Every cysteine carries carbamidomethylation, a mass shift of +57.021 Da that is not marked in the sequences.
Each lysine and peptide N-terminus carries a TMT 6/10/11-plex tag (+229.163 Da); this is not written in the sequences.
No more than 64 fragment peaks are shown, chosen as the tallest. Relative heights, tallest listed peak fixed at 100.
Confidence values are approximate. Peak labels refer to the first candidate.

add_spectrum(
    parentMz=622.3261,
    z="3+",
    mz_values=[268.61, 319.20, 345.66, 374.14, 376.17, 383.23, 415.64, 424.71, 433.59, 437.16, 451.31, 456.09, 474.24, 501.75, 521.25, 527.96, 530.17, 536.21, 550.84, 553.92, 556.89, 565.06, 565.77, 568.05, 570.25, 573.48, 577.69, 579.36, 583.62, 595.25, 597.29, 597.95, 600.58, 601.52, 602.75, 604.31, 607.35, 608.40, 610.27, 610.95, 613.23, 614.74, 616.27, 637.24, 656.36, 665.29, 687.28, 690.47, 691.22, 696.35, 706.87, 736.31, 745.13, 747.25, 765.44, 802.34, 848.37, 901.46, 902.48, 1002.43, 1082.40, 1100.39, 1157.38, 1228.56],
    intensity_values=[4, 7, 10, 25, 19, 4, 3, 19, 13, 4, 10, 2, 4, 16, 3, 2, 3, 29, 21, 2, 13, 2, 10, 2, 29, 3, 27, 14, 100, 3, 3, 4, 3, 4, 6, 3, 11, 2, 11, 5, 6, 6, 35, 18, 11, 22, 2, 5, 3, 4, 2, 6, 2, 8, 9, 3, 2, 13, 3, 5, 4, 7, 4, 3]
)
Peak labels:
| m/z | ion |
|---|---|
| 376.17 | y1 +K |
| 536.21 | y2 +C |
| 268.61 | y2++ |
| 637.24 | y3 +T |
| 319.20 | y3++ |
| 765.44 | y5 +GA |
| 383.23 | y5++ |
| 433.59 | y6++ +T |
| 595.25 | y9++ +GS(ph)V |
| 1100.39 | b8 |
| 550.84 | b8++ |
| 1157.38 | b9 +G |
| 579.36 | b9++ |
| 1228.56 | b10 +A |
| 665.29 | b11++ +T |
| 747.25 | y5-H2O |
| 424.71 | y6-H2O++ |
| 802.34 | b6-H3PO4 |
| 901.46 | b7-H3PO4 |
| 1002.43 | b8-H3PO4 |
| 501.75 | b8-H3PO4++ |
| 530.17 | b9-H3PO4++ |
| 570.25 | b9-H2O++ |
| 565.77 | b10-H3PO4++ |
| 656.36 | y11-H3PO4++ or b11-H2O++ |
| 902.48 | b7-H3PO4 M+1 |
Candidate peptides:
1) IIYGGS(ph)VTGATCK [firm]
Mods: phosphorylation on S6
Monoisotopic mass: 1863.9571 Da
Mass error: -0.4 ppm
Intensity explained: 46%
Cleavages seen: 7 of 12
From protein: Triosephosphate isomerase (TPI1, P60174)
Residues: 207-219
Protein's organism: Homo sapiens
Precursor neutral mass: 1863.956 Da
Residues the ladder does not order: I1-G4, G5-V7

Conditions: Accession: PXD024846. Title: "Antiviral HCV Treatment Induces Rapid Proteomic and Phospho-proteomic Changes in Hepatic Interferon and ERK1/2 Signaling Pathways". The specimen is from Homo sapiens. The sample: material: liver biopsy; clinical group: chronic hepatitis C virus infection; treatment: before and after direct-acting antiviral therapy mixed in TMT plex. Instrument = Orbitrap Fusion. Fragment tolerance: 0.5 m/z.